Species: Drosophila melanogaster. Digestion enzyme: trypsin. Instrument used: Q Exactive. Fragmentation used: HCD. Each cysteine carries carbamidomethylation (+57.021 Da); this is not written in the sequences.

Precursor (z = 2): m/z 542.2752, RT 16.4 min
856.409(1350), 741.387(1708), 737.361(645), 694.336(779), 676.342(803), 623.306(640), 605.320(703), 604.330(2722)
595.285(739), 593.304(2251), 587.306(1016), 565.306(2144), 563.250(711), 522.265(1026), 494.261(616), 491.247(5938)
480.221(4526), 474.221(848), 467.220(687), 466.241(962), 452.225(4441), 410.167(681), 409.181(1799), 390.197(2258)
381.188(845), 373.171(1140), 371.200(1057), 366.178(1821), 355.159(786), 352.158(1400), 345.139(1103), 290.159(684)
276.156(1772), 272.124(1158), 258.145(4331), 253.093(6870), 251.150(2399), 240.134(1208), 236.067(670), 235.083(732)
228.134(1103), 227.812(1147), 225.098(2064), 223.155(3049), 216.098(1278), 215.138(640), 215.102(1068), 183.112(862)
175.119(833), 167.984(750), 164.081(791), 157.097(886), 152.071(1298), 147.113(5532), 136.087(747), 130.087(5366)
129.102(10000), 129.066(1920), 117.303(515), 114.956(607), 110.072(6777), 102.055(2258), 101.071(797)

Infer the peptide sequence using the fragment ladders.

The 2+ precursor ion, m/z 542.2752, has neutral mass 1082.536 Da.

y fragments, read from the C-terminus, starting with one water and one proton (19.018):
y1 147.113: +128.095 = K
y2 276.156: +129.043 = E
y3 390.197: +114.041 = N
y4 491.247: +101.050 = T
y5 604.330: +113.083 = L/I
y6 741.387: +137.057 = H
y7 856.409: +115.022 = D
MH+ minus the last y ion: 227.13 = possibly A + R, or L/I + N, or Q + V (order not shown)

Reading the b ions from the N-terminus, with a proton (1.007) as the start:
b 129.066: +128.059 = possibly Q, or A + G (order not shown)
b 228.134: +99.068 = V
b 480.221: +252.087 = possibly D + H (order not shown)
b 593.304: +113.083 = L/I

So far the sequence reads [128.059 Da]VDHLTNEK, with masses in place of the unread parts. L = Leu or Ile.

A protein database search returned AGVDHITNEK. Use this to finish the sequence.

AG weighs 128.059, for the gap of 128.059.
Total: 1082.536 Da calculated, 1082.536 Da from the precursor.

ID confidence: high, 99%
Ions assigned:
129.10: y1-18
253.09: int(DH)
110.07: imm H
491.25: y4
147.11: y1
130.09: y1-17
480.22: b5
452.23: a5
258.15: y2-18
223.16: int(HI-28)
604.33: y5
251.15: int(HI)
102.06: imm E
390.20: y3
593.30: b6
565.31: a6
225.10: int(DH-28)
129.07: b2
366.18: int(DHI)
409.18: int(GVDH)
276.16: y2
741.39: y6
856.41: y7
216.10: int(TN)
272.12: int(GVD)
373.17: y3-17
228.13: b3
345.14: int(TNE)
215.10: int(VD)
371.20: y6^2
587.31: y5-17
466.24: int(HITN)
157.10: int(GV)
474.22: y4-17
676.34: b7-18
101.07: a2
215.14: int(IT)